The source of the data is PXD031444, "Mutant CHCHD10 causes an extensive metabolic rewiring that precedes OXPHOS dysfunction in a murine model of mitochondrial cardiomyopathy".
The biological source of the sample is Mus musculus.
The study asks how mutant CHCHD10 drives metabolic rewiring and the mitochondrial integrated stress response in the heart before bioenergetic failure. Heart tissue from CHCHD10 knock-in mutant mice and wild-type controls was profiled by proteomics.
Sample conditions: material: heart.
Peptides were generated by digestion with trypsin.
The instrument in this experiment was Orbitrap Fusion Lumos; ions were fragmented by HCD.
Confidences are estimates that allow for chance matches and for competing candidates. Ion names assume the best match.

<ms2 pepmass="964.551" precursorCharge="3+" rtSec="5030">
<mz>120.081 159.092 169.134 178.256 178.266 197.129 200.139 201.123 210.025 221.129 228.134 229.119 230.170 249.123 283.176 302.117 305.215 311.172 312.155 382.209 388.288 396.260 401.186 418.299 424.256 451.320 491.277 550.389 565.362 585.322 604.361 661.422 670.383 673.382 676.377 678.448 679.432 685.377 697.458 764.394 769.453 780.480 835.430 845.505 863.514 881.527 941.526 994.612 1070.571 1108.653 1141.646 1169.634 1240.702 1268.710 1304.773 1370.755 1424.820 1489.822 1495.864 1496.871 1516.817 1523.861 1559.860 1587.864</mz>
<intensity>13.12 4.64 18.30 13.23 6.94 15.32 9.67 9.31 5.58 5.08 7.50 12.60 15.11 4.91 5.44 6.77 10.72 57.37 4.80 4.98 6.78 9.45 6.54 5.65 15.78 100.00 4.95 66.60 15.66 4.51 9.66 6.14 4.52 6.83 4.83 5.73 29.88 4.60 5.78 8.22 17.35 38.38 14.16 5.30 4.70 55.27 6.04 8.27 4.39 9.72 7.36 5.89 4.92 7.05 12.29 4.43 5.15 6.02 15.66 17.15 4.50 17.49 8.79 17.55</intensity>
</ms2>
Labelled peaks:
451.320 y1
550.389 y2
679.432 y3
780.480 y4
881.527 y5
994.612 y6
1108.653 y7
604.361 y8++
1304.773 y9
229.119 b2
769.453 b7
1070.571 b10
1169.634 b11
585.322 b11++
1268.710 b12
685.377 b13++
1516.817 b14
1587.864 b15
661.422 y3-H2O
863.514 y5-H2O
312.155 b3-H2O
676.377 b13-H2O++
201.123 a2
1141.646 a11
1240.702 a12
1559.860 a15
169.134 int PV-CO
197.129 int PV
200.139 int NI-CO
221.129 int TF-CO
228.134 int NI
249.123 int TF
302.117 int P(ox)GM
311.172 int PVN
382.209 int APVN
401.186 int P(ox)GMV
424.256 int PVNI
120.081 imm(F)
305.215 whole tag
Likeliest peptide: VETGILRP(ox)GMVVTFAPVNITTEVK(tmtpro)
P(correct): 50%
Other candidates: VETGILRPGM(ox)VVTFAPVNITTEVK(tmtpro) [45%]
Protein: Elongation factor 1-alpha 2 (Eef1a2, P62631); Residues: 267-290; Protein's organism: Mus musculus